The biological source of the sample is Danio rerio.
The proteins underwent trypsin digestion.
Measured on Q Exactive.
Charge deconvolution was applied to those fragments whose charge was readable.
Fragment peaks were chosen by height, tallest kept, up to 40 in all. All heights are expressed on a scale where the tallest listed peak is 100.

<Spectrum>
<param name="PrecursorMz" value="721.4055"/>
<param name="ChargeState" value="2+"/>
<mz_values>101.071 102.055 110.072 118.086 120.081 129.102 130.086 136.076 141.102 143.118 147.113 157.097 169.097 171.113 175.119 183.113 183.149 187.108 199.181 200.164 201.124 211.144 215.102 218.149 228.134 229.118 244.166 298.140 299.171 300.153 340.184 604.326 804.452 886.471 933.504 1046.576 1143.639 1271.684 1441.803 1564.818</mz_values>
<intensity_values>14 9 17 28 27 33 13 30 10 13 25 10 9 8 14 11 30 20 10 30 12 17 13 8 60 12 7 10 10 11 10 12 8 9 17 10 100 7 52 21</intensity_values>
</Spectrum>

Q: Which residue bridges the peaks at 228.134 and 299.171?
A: The gap amounts to 71.037; the matching residue is alanine (A) at residue mass 71.037.

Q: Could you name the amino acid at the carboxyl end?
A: Lysine, i.e. K.

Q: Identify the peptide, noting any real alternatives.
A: AGVAPLEVQLYGPK
Reliability: near certain
Could also be: nothing close

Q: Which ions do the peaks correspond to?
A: 1143.639 is y10+ | 228.134 is b3+ | 1441.803 is prec+ | 129.102 is y1-H2O+ | 136.076 is Y immonium | 147.113 is y1+ | 933.504 is y8+ | 101.071 is a2+ | 130.086 is y1-NH3+ | 340.184 is int(PLE) | 299.171 is b4+ | 102.055 is E immonium | 244.166 is y2+